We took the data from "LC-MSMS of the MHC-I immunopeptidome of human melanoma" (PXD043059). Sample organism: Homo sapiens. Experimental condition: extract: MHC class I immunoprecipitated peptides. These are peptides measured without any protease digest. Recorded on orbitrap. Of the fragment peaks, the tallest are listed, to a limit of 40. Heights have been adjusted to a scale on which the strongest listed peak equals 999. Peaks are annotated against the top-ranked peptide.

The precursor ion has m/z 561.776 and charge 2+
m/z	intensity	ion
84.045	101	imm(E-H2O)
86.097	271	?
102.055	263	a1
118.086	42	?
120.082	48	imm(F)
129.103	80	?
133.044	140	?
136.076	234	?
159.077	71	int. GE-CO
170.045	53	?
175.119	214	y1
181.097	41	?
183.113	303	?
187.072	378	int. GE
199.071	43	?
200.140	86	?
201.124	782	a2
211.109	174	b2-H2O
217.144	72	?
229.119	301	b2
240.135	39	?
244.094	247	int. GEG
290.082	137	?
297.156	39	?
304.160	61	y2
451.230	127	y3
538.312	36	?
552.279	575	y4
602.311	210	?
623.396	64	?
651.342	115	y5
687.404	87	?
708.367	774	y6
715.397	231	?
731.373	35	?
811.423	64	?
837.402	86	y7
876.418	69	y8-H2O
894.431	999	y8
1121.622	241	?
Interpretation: EVGEGVTFER
Match probability: 0.99
Formula: C48H75N13O18
Theoretical neutral mass: 1121.5353 Da
Share of listed intensity explained: 68%
Backbone bonds with an ion: 8 of 9
Organism: Homo sapiens
Precursor neutral mass: 1121.537 Da
Order not shown by the fragments: E1-V2